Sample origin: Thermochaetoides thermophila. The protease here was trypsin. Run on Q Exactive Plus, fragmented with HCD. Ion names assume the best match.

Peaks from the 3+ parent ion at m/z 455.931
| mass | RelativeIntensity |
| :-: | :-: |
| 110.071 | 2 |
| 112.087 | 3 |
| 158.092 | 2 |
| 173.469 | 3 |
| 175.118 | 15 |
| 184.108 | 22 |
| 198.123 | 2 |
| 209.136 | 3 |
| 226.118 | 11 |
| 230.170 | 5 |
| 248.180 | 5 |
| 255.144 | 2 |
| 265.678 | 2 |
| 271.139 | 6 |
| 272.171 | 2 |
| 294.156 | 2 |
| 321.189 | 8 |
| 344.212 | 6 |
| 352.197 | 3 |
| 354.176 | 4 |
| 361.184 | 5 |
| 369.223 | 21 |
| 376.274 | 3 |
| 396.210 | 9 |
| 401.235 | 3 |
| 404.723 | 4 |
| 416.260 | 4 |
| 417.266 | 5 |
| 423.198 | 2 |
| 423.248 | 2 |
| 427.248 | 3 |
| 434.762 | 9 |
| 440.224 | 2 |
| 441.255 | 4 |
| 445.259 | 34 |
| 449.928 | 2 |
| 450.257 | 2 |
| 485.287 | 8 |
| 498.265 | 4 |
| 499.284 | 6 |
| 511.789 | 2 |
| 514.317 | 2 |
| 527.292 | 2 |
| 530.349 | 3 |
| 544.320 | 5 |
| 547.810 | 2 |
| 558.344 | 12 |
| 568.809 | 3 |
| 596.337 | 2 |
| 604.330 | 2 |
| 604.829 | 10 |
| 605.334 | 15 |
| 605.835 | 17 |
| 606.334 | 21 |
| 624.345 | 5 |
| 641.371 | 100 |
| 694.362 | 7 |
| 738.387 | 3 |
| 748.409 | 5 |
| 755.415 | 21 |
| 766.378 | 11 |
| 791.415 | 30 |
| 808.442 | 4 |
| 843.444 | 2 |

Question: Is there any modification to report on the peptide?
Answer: Modified: yes (a TMT 6/10/11-plex tag on the N-terminus).

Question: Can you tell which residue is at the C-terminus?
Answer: Arginine (R).

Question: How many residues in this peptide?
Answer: The peptide is 10 residues long.

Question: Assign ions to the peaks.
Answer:
175.118	y1 +R
272.171	y2 +P
369.223	y3 +P
498.265	y4 +E
808.442	y7 +PGR
404.723	y7++
511.789	y9++ +TI
344.212	b1 +(+229.16)-N
445.259	b2 +T
558.344	b3 +I
434.762	b6++ +PGR
499.284	b7++ +E
547.810	b8++ +P
596.337	b9++ +P
158.092	y1-NH3
255.144	y2-NH3
352.197	y3-NH3
694.362	y6-NH3
791.415	y7-NH3
396.210	y7-NH3++
427.248	b2-H2O
417.266	a2
530.349	a3
449.928	precursor-H2O+++
450.257	precursor-NH3+++
440.224	internal PGRE
112.087	imm R-NH3
230.170	whole tag

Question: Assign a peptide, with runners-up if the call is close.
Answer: (+229.16)-NTIPGREPPR (99%)

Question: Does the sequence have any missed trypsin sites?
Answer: Count: 1. Location: after R6.